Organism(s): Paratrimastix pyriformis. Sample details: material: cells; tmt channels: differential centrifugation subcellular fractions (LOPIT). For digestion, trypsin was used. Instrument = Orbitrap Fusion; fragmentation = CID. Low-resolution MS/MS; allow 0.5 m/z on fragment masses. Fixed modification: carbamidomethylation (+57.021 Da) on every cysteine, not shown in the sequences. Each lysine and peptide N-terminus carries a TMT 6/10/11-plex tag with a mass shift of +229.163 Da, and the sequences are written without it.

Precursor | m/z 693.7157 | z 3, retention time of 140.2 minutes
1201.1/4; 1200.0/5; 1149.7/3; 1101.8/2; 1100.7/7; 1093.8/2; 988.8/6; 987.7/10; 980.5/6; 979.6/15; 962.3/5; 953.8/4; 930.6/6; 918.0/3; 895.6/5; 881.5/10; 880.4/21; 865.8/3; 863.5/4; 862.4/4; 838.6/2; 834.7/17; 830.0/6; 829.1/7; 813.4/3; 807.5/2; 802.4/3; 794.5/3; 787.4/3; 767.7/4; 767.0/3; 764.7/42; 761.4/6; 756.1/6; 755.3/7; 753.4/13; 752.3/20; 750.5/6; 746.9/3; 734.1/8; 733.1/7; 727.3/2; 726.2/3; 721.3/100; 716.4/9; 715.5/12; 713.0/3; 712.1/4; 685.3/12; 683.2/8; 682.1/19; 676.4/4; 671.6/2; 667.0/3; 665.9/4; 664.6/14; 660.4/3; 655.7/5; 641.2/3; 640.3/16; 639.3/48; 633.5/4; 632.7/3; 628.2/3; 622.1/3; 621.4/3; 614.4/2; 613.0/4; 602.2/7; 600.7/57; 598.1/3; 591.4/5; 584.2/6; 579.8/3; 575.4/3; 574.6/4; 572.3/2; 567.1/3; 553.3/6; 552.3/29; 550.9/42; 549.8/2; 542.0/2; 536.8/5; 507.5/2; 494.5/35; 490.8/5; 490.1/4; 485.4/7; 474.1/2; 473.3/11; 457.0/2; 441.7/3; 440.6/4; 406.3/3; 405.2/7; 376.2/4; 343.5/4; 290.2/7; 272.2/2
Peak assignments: 290.2 y2+ +DR; 405.2 y3+ +D; 552.3 y4+ +F; 639.3 y5+ +S; 752.3 y6+ +L; 880.4 y7+ +Q; 979.6 y8+ +V; 1149.7 y10+ +GL; 715.5 b5+; 930.6 b7+ +SQ; 987.7 b8+ +G; 494.5 b8++; 1100.7 b9+ +L; 550.9 b9++; 600.7 b10++ +V; 664.6 b11++ +Q; 721.3 b12++ +L; 764.7 b13++ +S; 473.3 a3+; 406.3 y3+ iso1; 553.3 y4+ iso1; 640.3 y5+ iso1; 881.5 y7+ iso1; 980.5 y8+ iso1; 988.8 b8+ iso1; 1101.8 b9+ iso1
Putative peptide: LTGTLSQGLVQLSFDDR, probability 0.99
Molecular formula: C88[13C]4H152N23[15N]O30
Theoretical neutral mass: 2078.1211 Da
Precursor mass error: +2.0 ppm
Matched intensity: 61%
Source protein: Vacuolar protein sorting-associated protein 13 (PAPYR_3397, A0ABQ8UMH0)
Location: 1850-1866
Taxon: Paratrimastix pyriformis